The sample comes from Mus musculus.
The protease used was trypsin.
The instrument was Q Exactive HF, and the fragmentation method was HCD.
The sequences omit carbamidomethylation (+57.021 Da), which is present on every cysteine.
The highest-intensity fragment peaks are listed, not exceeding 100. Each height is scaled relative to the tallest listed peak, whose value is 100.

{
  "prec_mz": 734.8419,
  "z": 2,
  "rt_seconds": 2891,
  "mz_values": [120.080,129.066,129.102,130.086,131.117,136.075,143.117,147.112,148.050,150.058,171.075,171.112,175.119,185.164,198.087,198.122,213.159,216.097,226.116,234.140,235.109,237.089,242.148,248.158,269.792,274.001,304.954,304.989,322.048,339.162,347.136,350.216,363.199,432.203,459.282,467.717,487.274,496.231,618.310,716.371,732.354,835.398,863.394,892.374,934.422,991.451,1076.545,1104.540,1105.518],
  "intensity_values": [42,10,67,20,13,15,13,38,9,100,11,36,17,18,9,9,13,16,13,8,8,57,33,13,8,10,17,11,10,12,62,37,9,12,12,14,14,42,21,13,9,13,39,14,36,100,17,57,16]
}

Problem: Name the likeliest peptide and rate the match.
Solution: VLHHMGGMAGLQSM (very strong)

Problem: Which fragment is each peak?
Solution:
mz,ion
129.066,internal AG
143.117,internal GL-CO
150.058,y1
171.112,internal GL
185.164,a2
198.087,internal QS-H2O
213.159,b2
216.097,internal QS
237.089,y2
242.148,internal LQ
347.136,y3-H2O
350.216,b3
432.203,b8^2
459.282,a4
467.717,b9^2
487.274,b4
496.231,b10^2
618.310,b5
732.354,b7
835.398,a8
863.394,b8
934.422,b9
991.451,b10
1076.545,a11
1104.540,b11

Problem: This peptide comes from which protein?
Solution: Signal recognition particle subunit SRP54 (Srp54, P14576), residues 470 to 483; it is shared, with other genes numbering 1.

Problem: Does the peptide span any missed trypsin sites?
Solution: No.

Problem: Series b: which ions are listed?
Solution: b2, b3, b4, b5, b7, b8, b9, b10 and b11.